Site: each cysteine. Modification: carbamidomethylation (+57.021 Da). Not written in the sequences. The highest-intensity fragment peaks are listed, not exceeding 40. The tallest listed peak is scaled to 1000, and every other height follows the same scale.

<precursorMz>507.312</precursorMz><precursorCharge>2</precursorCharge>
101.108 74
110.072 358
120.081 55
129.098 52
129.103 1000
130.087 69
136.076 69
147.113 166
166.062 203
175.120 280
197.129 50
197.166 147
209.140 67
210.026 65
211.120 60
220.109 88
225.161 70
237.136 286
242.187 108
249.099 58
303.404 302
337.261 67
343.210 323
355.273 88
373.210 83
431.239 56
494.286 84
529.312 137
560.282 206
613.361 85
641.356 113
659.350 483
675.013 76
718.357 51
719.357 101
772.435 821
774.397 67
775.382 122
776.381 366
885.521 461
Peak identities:
175.120	y(1)
431.239	y(3)
560.282	y(4)
659.350	y(5)
772.435	y(6)
885.521	y(7)
242.187	b(2)
355.273	b(3)
225.161	b(2)-NH3
337.261	b(3)-H2O
101.108	a(1)
Peptide: KLIVEQQR
Match probability: 0.99
Mods: none
Elemental formula: C44H80N14O13
Monoisotopic mass: 1012.6029 Da
Share of listed intensity explained: 37%
Bond coverage: 6 of 7
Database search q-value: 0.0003
Taxon: Drosophila melanogaster
Observed mass: 1012.609 Da

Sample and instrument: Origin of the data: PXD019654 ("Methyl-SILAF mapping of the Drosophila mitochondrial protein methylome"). Biological source: Drosophila melanogaster. Enzyme: trypsin. Fragmentation was carried out by HCD.